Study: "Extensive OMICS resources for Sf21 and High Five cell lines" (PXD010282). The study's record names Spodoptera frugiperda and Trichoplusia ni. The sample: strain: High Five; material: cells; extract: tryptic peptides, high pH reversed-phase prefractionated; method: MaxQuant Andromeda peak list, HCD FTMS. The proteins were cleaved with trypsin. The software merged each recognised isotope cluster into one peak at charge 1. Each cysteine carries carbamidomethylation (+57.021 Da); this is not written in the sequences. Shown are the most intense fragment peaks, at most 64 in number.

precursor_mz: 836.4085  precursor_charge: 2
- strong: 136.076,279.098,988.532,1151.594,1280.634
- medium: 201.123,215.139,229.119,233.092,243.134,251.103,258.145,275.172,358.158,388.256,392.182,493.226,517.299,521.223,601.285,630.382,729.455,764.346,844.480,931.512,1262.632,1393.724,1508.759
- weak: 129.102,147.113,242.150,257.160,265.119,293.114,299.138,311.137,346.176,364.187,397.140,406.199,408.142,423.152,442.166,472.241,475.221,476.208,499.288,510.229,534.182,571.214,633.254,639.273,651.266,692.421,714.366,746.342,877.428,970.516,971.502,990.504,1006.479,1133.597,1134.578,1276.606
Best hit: YDLEYGSDVLEIQK (99%)
Monoisotopic mass: 1670.8039 Da; Intensity explained: 81%; Bond coverage: 13 of 13; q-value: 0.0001; Order not fixed by the main ion series: none
Peaks accounted for:
y10: 1151.594
y9: 988.532
b2: 279.098
immonium Y: 136.076
y11: 1280.634
b3: 392.182
y4: 517.299
int. LE: 243.134
y3: 388.256
y5: 630.382
b4: 521.223
y8: 931.512
a2: 251.103
y6: 729.455
y7: 844.480
y2: 275.172
y2-NH3: 258.145
a4: 493.226
int. LE-CO: 215.139
int. DL: 229.119
y11-H2O: 1262.632
int. DL-CO: 201.123
y12: 1393.724
y13: 1508.759
y9-H2O: 970.516
y2-H2O: 257.160
int. YGSD: 423.152
y1: 147.113
y10-NH3: 1134.578
y9-NH3: 971.502
y4-H2O: 499.288
int. EY-CO: 265.119
int. EY: 293.114
y1-H2O: 129.102
int. IQ: 242.150
a3: 364.187
int. LEY: 406.199